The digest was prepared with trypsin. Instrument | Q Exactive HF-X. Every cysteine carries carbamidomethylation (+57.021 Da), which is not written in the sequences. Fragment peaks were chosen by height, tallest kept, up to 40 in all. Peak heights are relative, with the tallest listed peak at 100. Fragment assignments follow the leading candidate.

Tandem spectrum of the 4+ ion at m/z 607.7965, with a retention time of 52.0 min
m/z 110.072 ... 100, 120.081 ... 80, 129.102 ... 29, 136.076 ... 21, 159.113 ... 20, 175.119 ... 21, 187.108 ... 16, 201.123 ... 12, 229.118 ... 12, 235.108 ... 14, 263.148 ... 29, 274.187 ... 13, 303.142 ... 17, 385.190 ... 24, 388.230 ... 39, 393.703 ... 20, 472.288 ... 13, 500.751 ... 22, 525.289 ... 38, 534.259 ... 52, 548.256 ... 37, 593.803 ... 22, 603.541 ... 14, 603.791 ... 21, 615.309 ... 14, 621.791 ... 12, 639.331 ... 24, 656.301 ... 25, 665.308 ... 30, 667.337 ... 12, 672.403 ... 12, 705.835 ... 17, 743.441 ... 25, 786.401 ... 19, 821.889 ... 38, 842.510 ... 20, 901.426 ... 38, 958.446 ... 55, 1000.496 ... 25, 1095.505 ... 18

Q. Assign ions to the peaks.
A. y1 175.119 | y2 274.187 | y3 388.230 | y4 525.289 | y4^2 263.148 | y5 639.331 | y6 786.401 | y6^2 393.703 | y7 901.426 | y8 1000.496 | y8^2 500.751 | y10^2 593.803 | y11^2 667.337 | b2 229.118 | b8 958.446 | b9 1095.505 | b9^2 548.256 | b10^2 621.791 | b11^2 665.308 | b14^2 821.889 | y6-NH3^2 385.190 | b11-H2O^2 656.301 | b12-H2O^2 705.835 | a2 201.123 | precursor-NH3^4 603.541 | internal SV-CO 159.113 | internal SV 187.108 | internal FS 235.108 | immonium H 110.072 | immonium F 120.081 | precursor-NH3^4+i 603.791

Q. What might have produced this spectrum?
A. LDDLRTEDHFSVVDFNHNVR (prob. 99%)